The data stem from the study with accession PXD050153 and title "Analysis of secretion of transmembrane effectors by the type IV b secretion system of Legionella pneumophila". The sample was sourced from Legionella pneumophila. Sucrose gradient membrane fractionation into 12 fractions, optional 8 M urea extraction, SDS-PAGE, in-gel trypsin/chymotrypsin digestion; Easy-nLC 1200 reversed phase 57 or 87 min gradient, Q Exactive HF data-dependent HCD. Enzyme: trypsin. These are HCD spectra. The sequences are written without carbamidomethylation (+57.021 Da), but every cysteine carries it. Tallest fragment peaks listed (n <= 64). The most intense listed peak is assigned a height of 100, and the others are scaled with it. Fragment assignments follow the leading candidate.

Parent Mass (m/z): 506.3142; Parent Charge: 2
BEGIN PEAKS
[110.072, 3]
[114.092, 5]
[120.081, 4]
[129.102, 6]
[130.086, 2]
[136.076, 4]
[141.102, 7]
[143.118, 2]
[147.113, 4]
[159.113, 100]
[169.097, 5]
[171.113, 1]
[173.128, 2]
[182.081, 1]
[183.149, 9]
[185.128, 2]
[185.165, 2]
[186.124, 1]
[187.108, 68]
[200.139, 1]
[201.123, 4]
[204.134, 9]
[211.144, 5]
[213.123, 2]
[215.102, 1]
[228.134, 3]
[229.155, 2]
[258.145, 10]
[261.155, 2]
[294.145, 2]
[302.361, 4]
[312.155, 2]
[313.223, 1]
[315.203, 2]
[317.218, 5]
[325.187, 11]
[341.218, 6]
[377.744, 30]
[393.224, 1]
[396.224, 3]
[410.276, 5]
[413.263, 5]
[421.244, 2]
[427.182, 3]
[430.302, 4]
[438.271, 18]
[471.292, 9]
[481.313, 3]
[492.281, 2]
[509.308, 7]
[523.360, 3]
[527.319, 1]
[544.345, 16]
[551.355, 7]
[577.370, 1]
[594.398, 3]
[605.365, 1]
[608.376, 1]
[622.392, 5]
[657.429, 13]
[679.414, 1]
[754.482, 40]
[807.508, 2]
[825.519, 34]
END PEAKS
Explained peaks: y1 +K = 147.113; y2 +G = 204.134; y3 +I = 317.218; y4 +L = 430.302; y5 +N = 544.345; y6 +I = 657.429; y7 +P = 754.482; y7^2+ = 377.744; y8 +A = 825.519; y8^2+ = 413.263; b2 +SV = 187.108; b3 +A = 258.145; y1-18 = 129.102; y1-17 = 130.086; y2-18 = 186.124; y5-17 = 527.319; b2-18 = 169.097; a2 = 159.113; int VA-28 = 143.118; int VA = 171.113; int PI-28 = 183.149; int IN-28 = 200.139; int PI = 211.144; int IN = 228.134; int PIN = 325.187; int INL = 341.218; int APIN = 396.224; int PINL = 438.271; int PINLI = 551.355; int PINLIG = 608.376
Putative peptide: SVAPINLIGK
Assignment confidence: very high
Not ruled out: -
PTMs: none | Precursor mass error: +1.4 ppm | Cleavages seen: 8 of 9 | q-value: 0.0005 | Precursor neutral mass: 1010.614 Da | Peptide ends: one end was not made by the enzyme | Order not fixed by the main ion series: S1-V2